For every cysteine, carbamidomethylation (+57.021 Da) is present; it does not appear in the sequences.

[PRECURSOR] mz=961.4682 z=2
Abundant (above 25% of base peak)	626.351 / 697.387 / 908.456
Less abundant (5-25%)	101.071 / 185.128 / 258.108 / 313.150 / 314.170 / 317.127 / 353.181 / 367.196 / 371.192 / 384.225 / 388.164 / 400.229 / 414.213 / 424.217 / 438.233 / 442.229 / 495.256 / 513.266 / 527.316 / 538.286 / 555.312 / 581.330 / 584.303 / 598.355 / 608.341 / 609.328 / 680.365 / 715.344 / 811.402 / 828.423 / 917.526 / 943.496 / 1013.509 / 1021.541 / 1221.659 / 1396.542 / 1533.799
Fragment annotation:
* 400.23 = y3
* 811.40 = y7
* 908.46 = y8
* 1021.54 = y9
* 1221.66 = y11
* 1533.80 = y14
* 317.13 = b3
* 388.16 = b4
* 1013.51 = b10
* 313.15 = int. PSQ
* 513.27 = int. PSQSL
* 626.35 = int. PSQSLL
* 101.07 = Imm-Q
Call: MGQAPSQSLLPPAQDQPR as its M+1 isotope
Reliability: 0.90
PTMs: none
Chemical formula: C81H133N25O27S
Share of listed intensity explained: 47%
Taxon: Homo sapiens
Measured neutral mass: 1920.922 Da (M+1 peak)

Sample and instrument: In terms of species, the sample is from Homo sapiens. The sample: material: cell line; strain: TYKNUCP. Digest: trypsin. The peptide ions were fragmented by HCD.